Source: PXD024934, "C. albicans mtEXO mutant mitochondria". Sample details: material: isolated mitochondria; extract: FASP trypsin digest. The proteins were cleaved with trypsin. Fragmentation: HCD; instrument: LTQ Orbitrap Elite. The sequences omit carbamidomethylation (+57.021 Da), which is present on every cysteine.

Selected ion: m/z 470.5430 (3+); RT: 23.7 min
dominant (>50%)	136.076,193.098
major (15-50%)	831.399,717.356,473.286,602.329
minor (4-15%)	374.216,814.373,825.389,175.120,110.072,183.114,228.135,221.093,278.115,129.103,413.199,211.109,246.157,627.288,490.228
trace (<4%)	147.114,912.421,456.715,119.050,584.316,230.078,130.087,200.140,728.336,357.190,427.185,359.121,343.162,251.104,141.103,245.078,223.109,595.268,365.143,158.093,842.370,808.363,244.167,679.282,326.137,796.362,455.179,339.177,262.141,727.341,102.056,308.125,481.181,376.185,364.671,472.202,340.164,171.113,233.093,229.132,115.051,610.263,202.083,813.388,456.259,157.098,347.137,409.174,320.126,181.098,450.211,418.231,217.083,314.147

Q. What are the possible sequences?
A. GYGGYSPTHNNDK (prob. 0.99)

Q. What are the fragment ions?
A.
  136.076 imm Y
  193.098 a2
  825.389 y7
  110.072 imm H
  221.093 b2
  278.115 b3
  129.103 y1-H2O
  413.199 y7++
  627.288 y5
  490.228 y4
  147.114 y1
  912.421 y8
  456.715 y8++
  230.078 int ND
  130.087 y1-NH3
  728.336 y6
  251.104 int YS
  223.109 int YS-CO
  595.268 y11++
  808.363 y7-NH3
  679.282 int PTHNND
  262.141 y2
  308.125 int GYS
  481.181 int HNND
  376.185 y3
  364.671 y6++
  233.093 int YS-H2O
  115.051 int GG
  610.263 y5-NH3
  202.083 int ND-CO
  450.211 int PTHN
  314.147 y5++

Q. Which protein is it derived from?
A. Peptidyl-prolyl cis-trans isomerase (CPR3, Q5ALM6), residues 95 to 107.

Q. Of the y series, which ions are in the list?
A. y1, y2, y3, y4, y5, y6, y7, y8 and y11.